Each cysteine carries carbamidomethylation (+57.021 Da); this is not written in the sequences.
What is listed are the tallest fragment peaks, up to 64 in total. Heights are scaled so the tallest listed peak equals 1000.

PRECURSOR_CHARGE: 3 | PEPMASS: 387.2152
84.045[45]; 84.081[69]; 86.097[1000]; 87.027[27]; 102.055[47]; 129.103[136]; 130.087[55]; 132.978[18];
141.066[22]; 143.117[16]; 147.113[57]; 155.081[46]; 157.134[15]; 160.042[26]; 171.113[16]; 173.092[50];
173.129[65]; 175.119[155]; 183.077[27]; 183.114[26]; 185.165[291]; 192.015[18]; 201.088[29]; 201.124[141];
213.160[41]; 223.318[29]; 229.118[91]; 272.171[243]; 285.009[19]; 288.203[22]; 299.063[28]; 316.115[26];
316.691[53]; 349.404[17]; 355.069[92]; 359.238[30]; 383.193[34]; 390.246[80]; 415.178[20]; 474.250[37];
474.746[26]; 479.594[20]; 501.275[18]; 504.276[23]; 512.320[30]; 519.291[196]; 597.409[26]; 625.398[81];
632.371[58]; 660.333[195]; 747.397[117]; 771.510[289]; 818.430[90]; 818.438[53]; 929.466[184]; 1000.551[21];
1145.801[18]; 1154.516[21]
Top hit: LVEADIESKR
Confidence: 0.99
Modified residues: none; Molecular formula: C49H86N14O18; Mass error: -0.6 ppm; Share of listed intensity explained: 59%; Bond coverage: 7 of 9
Assigned peaks: 84.045 imm(E-H2O) | 84.081 imm(K-NH3) | 86.097 imm(L/I) | 102.055 imm(E) | 173.092 int EA-CO | 175.119 y1 | 183.077 int EA-H2O | 185.165 a2 | 201.088 int EA | 201.124 int VE-CO | 213.160 b2 | 229.118 int VE | 316.115 int EAD | 316.691 y5^2+ | 390.246 y3 | 474.250 y8^2+ | 501.275 y4-H2O | 519.291 y4 | 632.371 y5 | 747.397 y6 | 818.438 y7 | 929.466 y8-H2O

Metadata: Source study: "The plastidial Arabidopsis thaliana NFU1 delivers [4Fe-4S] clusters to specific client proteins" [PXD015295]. The sample was sourced from Arabidopsis thaliana. Sample details: material: seedlings; time: 14 days; extract: anti-GFP co-immunoprecipitate. Digest: trypsin. The experiment used Q Exactive as its mass spectrometer. The peak lists were processed by MaxQuant, which moves fragments of known charge to their 1+ m/z.